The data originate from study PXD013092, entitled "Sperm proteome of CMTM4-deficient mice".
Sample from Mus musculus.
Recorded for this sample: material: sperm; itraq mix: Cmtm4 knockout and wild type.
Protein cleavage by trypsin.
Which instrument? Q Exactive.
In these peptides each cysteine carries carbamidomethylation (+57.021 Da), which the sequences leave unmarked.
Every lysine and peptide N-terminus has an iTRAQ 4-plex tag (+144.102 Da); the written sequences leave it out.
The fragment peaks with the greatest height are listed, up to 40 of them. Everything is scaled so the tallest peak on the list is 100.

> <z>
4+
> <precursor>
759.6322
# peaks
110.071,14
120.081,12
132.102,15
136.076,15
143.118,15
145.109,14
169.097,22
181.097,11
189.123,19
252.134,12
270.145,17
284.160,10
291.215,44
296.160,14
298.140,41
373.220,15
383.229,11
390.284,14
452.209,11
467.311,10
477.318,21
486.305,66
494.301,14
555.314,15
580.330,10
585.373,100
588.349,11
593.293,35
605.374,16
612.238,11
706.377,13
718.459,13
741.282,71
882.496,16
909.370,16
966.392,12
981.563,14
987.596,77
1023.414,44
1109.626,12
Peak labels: [(132.10, "y(1)"), (189.12, "y(2)"), (452.21, "b(2)"), (612.24, "b(3)"), (741.28, "b(4)"), (909.37, "b(6)"), (966.39, "b(7)"), (1023.41, "b(8)"), (298.14, "int(EPA)"), (467.31, "int(PPK)"), (120.08, "F immonium"), (145.11, "cleaved tag")]
Candidates:
- FCCEPAGGLTSLTEPPKGPGFGVQAGL, probability 0.90
Modifications: only the fixed ones; Formula: C129[13C]6H211N33[15N]2O40S2; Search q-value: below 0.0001; Protein: NADH dehydrogenase [ubiquinone] flavoprotein 2, mitochondrial (Ndufv2, Q9D6J6); Residues: 222-248; Protein's organism: Mus musculus; Precursor neutral mass: 3034.500 Da; Order not shown by the fragments: F1-C2, P5-A6, L9-A25